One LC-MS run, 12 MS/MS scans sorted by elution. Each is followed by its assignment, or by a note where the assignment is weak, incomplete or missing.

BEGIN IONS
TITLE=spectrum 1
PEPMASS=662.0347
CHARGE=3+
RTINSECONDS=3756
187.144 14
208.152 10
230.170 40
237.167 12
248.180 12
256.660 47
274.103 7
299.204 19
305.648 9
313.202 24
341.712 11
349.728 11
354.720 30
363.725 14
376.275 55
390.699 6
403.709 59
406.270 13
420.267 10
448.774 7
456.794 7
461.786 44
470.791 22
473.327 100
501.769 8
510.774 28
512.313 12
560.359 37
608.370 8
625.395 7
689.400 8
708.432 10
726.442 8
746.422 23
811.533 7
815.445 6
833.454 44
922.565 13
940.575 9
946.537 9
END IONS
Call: (tmt)-RGS(ph)LTLTISGESPK(tmt)
Confidence: firm, 99%
Fragment ions: tag ion at 230.170 | y2 2+ at 237.167 | b3-H3PO4 2+ at 256.660 | int(SGE) at 274.103 | b3 2+ at 305.648 | b4-H3PO4 2+ at 313.202 | b5-H3PO4 2+ at 363.725 | y1 at 376.275 | b5-H2O 2+ at 403.709 | b6-H3PO4 2+ at 420.267 | b7-H3PO4 2+ at 470.791 | y2 at 473.327 | b7-H2O 2+ at 510.774 | b3-H3PO4 at 512.313 | y3 at 560.359 | b4-H3PO4 at 625.395 | y4 at 689.400 | b5-H3PO4 at 726.442 | y5 at 746.422 | y6-H2O at 815.445 | y6 at 833.454 | b7-H3PO4 at 940.575 | y7 at 946.537

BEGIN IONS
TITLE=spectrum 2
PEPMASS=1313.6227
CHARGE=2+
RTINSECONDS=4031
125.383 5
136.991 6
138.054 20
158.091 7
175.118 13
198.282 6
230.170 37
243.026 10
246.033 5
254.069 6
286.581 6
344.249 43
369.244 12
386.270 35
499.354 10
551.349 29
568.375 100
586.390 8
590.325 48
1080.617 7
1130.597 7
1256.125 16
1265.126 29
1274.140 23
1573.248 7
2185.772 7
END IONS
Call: (tmt)-RLS(ph)PPSSSAASSYSFSDLNSTR
Confidence: speculative, 10%
Also possible: (tmt)-RLSPPSSS(ph)AASSYSFSDLNSTR (speculative, 5%); (tmt)-RLSPPSSSAAS(ph)SYSFSDLNSTR (speculative, 5%); (tmt)-RLSPPSSSAASS(ph)YSFSDLNSTR (speculative, 5%)
Fragment ions (first sequence): y1-NH3 at 158.091 | y1 at 175.118 | tag ion at 230.170 | b1 at 386.270 | b2 at 499.354 | b3-H3PO4 at 568.375 | y5 at 590.325

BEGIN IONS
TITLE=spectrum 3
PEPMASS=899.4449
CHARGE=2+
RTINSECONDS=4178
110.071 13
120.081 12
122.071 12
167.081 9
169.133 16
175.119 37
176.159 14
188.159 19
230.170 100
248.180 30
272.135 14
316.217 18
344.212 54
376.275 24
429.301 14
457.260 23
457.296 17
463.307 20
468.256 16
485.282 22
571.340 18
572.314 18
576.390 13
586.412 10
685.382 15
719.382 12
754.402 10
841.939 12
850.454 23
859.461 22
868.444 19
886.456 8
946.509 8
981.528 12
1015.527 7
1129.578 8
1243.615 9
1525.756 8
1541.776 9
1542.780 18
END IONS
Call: (tmt)-NLNNS(ph)NLFSPVNR
Confidence: firm, 99%
Fragment ions: imm(F) at 120.081 | y1 at 175.119 | tag ion at 230.170 | y2-NH3 at 272.135 | a1 at 316.217 | b1 at 344.212 | a2 at 429.301 | b2 at 457.296 | y4-NH3 at 468.256 | y4 at 485.282 | b3 at 571.340 | y5 at 572.314 | b4 at 685.382 | y6 at 719.382 | b5-H3PO4 at 754.402 | parent-H3PO4 2+ at 850.454 | b6-H3PO4 at 868.444 | y8 at 946.509 | b7-H3PO4 at 981.528 | y9-H3PO4 at 1015.527 | y10-H3PO4 at 1129.578 | y11-H3PO4 at 1243.615

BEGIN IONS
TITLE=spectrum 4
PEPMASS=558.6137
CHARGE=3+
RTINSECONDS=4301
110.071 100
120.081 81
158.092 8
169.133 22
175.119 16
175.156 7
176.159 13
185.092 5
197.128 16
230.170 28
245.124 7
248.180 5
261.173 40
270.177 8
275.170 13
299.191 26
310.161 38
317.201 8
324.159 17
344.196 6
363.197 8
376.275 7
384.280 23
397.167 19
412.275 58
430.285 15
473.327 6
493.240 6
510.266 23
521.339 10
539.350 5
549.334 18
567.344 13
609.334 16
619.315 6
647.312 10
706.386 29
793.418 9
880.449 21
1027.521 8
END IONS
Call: (tmt)-S(ph)IHFSSPVFTSR
Confidence: firm, 99%
Fragment ions: imm(H) at 110.071 | imm(F) at 120.081 | y1-NH3 at 158.092 | int(PV-CO) at 169.133 | y1 at 175.119 | int(SP) at 185.092 | int(PV) at 197.128 | tag ion at 230.170 | y2-NH3 at 245.124 | b3-H3PO4 2+ at 275.170 | b3 2+ at 324.159 | int(PVF) at 344.196 | y3 at 363.197 | b1 at 397.167 | b2-H3PO4 at 412.275 | y4-NH3 at 493.240 | y4 at 510.266 | b3-H3PO4 at 549.334 | y5 at 609.334 | a3 at 619.315 | b3 at 647.312 | y6 at 706.386 | y7 at 793.418 | y8 at 880.449 | y9 at 1027.521

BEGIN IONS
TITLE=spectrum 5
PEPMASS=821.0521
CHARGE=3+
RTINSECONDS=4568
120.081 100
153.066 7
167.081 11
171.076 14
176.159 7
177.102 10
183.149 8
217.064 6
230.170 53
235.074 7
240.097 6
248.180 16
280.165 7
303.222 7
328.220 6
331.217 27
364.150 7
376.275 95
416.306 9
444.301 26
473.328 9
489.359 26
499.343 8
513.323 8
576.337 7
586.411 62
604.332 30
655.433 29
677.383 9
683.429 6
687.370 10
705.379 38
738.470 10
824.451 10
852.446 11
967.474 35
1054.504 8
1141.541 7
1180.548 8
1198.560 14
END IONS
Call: (tmt)-TIC(cam)TFDSSGFESM(ox)S(ph)PIK(tmt)
Confidence: firm, 98%
Fragment ions: imm(F) at 120.081 | int(SM(ox)-H2O) at 217.064 | tag ion at 230.170 | int(SM(ox)) at 235.074 | a1 at 303.222 | y4-H3PO4 2+ at 328.220 | b1 at 331.217 | int(TFD) at 364.150 | y1 at 376.275 | a2 at 416.306 | b2 at 444.301 | y2 at 489.359 | a3 at 576.337 | y3 at 586.411 | b3 at 604.332 | y4-H3PO4 at 655.433 | a4 at 677.383 | b4-H2O at 687.370 | b4 at 705.379 | a5 at 824.451 | b5 at 852.446 | b6 at 967.474 | b7 at 1054.504 | b8 at 1141.541 | b9-H2O at 1180.548 | b9 at 1198.560

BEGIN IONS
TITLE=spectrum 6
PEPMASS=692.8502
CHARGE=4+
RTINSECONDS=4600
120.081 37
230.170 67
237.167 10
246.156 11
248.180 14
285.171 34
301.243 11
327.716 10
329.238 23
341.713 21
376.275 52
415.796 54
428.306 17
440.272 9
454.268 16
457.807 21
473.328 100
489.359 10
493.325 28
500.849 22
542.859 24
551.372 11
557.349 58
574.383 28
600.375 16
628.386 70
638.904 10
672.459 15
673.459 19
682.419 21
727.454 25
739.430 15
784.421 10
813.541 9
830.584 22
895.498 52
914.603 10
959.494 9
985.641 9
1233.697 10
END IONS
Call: (tmt)-K(tmt)VVEAVNSDS(ph)DS(ph)EFGIPK(tmt)
Confidence: speculative, 35%
Also possible: (tmt)-K(tmt)VVEAVNS(ph)DSDS(ph)EFGIPK(tmt) (speculative, 30%); (tmt)-K(tmt)VVEAVNS(ph)DS(ph)DSEFGIPK(tmt) (speculative, 25%)
Fragment ions (first sequence): imm(F) at 120.081 | tag ion at 230.170 | y2 2+ at 237.167 | y1 at 376.275 | b4 2+ at 457.807 | y2 at 473.328 | b5 2+ at 493.325 | b6 2+ at 542.859 | b4 at 914.603 | b5 at 985.641

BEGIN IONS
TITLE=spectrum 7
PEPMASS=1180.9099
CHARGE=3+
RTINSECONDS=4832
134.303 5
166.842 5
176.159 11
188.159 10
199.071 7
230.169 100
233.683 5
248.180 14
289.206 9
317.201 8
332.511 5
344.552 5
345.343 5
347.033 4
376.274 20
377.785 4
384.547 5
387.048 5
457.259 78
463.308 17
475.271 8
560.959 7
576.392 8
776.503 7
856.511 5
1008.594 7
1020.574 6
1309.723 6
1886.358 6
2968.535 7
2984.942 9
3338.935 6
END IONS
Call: (tmt)-SGTPT(ph)QDEMMDK(tmt)PTSSSVDTMSLLSK(tmt)
Confidence: tentative, 40%
Also possible: (tmt)-SGT(ph)PTQDEMMDK(tmt)PTSSSVDTMSLLSK(tmt) (speculative, 30%); (tmt)-SGTPTQDEMMDK(tmt)PTSS(ph)SVDTMSLLSK(tmt) (speculative, 10%); (tmt)-SGTPTQDEMMDK(tmt)PTS(ph)SSVDTMSLLSK(tmt) (speculative, 5%)
Fragment ions (first sequence): tag ion at 230.169 | a1 at 289.206 | b1 at 317.201 | y1 at 376.274 | b3-H2O at 457.259 | y2 at 463.308 | b3 at 475.271 | y3 at 576.392 | y5 at 776.503 | y7 at 1008.594 | y10 at 1309.723

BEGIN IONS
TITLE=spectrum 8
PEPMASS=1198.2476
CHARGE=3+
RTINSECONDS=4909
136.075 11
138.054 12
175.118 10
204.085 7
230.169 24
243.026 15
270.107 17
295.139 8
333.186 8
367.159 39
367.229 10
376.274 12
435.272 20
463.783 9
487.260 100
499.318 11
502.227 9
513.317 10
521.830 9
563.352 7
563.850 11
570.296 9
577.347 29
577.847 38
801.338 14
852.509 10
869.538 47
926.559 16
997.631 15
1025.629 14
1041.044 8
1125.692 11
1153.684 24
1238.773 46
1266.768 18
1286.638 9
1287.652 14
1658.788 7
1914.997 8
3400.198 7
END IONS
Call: (tmt)-RVVLGDGVQLPPGDYSTT(ph)PGGTLFSTT(ph)PGGTR
Confidence: speculative, 20%
Also possible: (tmt)-RVVLGDGVQLPPGDYS(ph)TTPGGTLFSTT(ph)PGGTR (speculative, 15%); (tmt)-RVVLGDGVQLPPGDY(ph)STTPGGTLFSTT(ph)PGGTR (speculative, 10%); (tmt)-RVVLGDGVQLPPGDYSTTPGGTLFS(ph)TT(ph)PGGTR (speculative, 10%)
Fragment ions (first sequence): imm(Y) at 136.075 | y1 at 175.118 | tag ion at 230.169 | int(PGD) at 270.107 | y3 at 333.186 | int(PPGD) at 367.159 | b6 2+ at 435.272 | b7 2+ at 463.783 | y5 at 487.260 | b8 2+ at 513.317 | y6-H3PO4 at 570.296 | b9 2+ at 577.347 | b9 2+ M+1 at 577.847 | b6-NH3 at 852.509 | b6 at 869.538 | b7 at 926.559 | a8 at 997.631 | b8 at 1025.629 | a9 at 1125.692 | b9 at 1153.684 | a10 at 1238.773 | b10 at 1266.768 | b23-H2O 2+ at 1286.638

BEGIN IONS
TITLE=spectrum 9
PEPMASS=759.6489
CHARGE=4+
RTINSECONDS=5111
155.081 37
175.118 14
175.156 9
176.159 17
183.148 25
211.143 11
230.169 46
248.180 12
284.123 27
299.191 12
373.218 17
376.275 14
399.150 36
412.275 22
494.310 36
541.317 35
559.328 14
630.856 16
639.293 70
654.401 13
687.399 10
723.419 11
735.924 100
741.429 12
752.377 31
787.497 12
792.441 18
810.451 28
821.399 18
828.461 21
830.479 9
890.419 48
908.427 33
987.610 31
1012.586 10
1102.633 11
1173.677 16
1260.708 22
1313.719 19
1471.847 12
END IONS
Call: (tmt)-S(ph)LELSSLAGPGEDPLSADSLGK(tmt)PTR
Confidence: firm, 99%
Fragment ions: int(GP) at 155.081 | y1 at 175.118 | int(PL-CO) at 183.148 | int(PL) at 211.143 | tag ion at 230.169 | int(PGE) at 284.123 | y3 at 373.218 | int(PGED) at 399.150 | b2-H3PO4 at 412.275 | y7 2+ at 494.310 | b3-H3PO4 at 541.317 | y10 2+ at 630.856 | b3 at 639.293 | b4-H3PO4 at 654.401 | y11 2+ at 687.399 | y12 2+ at 735.924 | b5-H3PO4 at 741.429 | b4 at 752.377 | y5 at 787.497 | b5-H2O at 821.399 | b6-H3PO4 at 828.461 | b6-H2O at 908.427 | y7 at 987.610 | b8-H3PO4 at 1012.586 | y8 at 1102.633 | y9 at 1173.677 | y10 at 1260.708

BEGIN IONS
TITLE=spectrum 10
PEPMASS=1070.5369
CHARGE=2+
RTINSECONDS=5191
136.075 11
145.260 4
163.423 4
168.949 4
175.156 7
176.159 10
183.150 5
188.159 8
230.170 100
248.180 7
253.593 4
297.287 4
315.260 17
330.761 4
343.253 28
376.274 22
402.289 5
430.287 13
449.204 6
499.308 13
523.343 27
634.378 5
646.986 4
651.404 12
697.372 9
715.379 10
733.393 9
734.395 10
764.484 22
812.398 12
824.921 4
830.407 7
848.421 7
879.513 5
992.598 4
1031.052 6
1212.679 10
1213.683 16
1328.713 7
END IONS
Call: (tmt)-LSS(ph)TDDGYIDLQFK(tmt)
Confidence: tentative, 40%
Also possible: (tmt)-LSSTDDGY(ph)IDLQFK(tmt) (tentative, 40%); (tmt)-LSST(ph)DDGYIDLQFK(tmt) (speculative, 15%)
Fragment ions (first sequence): imm(Y) at 136.075 | tag ion at 230.170 | a1 at 315.260 | b1 at 343.253 | y1 at 376.274 | a2 at 402.289 | b2 at 430.287 | int(DGYI) at 449.204 | b3-H3PO4 at 499.308 | y2 at 523.343 | y3-NH3 at 634.378 | y3 at 651.404 | b5-H3PO4 at 715.379 | y4 at 764.484 | b6-H3PO4 at 830.407 | y5 at 879.513 | y6 at 992.598 | y8 at 1212.679

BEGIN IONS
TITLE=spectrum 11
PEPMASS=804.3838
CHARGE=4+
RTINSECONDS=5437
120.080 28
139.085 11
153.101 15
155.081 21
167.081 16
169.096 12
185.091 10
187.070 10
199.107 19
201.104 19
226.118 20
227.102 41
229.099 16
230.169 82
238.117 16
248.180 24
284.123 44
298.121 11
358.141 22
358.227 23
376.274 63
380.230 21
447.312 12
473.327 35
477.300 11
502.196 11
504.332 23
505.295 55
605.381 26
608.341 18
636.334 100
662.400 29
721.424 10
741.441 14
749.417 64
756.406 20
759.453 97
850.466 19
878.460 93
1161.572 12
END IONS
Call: (tmt)-GAFMLEPEGMS(ph)PMEPAGVSPMPGTQK(tmt)
Confidence: tentative, 55%
Also possible: (tmt)-GAFMLEPEGMSPMEPAGVS(ph)PMPGTQK(tmt) (speculative, 35%)
Fragment ions (first sequence): imm(F) at 120.080 | int(PG) at 155.081 | int(SP-H2O) at 167.081 | int(PA) at 169.096 | int(SP) at 185.091 | int(EG) at 187.070 | int(EP-CO) at 199.107 | int(PM-CO) at 201.104 | int(PAG) at 226.118 | int(EP) at 227.102 | int(PM) at 229.099 | tag ion at 230.169 | int(PEG) at 284.123 | int(PME) at 358.141 | b2 at 358.227 | y1 at 376.274 | y5 2+ at 380.230 | a3 at 477.300 | y2 at 504.332 | b3 at 505.295 | y3 at 605.381 | a4 at 608.341 | b4 at 636.334 | y4 at 662.400 | a5 at 721.424 | y5-H2O at 741.441 | b5 at 749.417 | y5 at 759.453 | a6 at 850.466 | b6 at 878.460 | b9 at 1161.572

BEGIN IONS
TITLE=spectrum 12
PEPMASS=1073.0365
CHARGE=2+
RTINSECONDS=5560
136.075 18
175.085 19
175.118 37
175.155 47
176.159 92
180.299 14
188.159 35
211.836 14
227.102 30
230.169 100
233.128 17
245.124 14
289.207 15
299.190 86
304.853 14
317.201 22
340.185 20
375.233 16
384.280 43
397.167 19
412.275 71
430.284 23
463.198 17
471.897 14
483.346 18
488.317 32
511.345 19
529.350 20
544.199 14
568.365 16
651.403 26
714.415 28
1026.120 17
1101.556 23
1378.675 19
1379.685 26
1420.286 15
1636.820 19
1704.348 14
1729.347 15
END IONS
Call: (tmt)-S(ph)LVGTPYWM(ox)APELISR
Confidence: fair, 80%
Also possible: (tmt)-SLVGT(ph)PYWM(ox)APELISR (speculative, 15%)
Fragment ions (first sequence): imm(Y) at 136.075 | y1 at 175.118 | tag ion at 230.169 | y2-NH3 at 245.124 | int(PEL) at 340.185 | y3 at 375.233 | b1 at 397.167 | b2-H3PO4 at 412.275 | y4 at 488.317 | b3-H3PO4 at 511.345 | b4-H3PO4 at 568.365 | y6 at 714.415 | y11 at 1378.675 | y11 M+1 at 1379.685

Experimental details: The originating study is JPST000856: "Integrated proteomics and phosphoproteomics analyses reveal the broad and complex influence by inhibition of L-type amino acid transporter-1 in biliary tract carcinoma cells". Sampled organism(s): Homo sapiens. Sample details: strain: KKU-213; material: biliary tract cancer cells; extract: IMAC phosphopeptide enrichment. enzyme=trypsin. These spectra were measured on Q Exactive.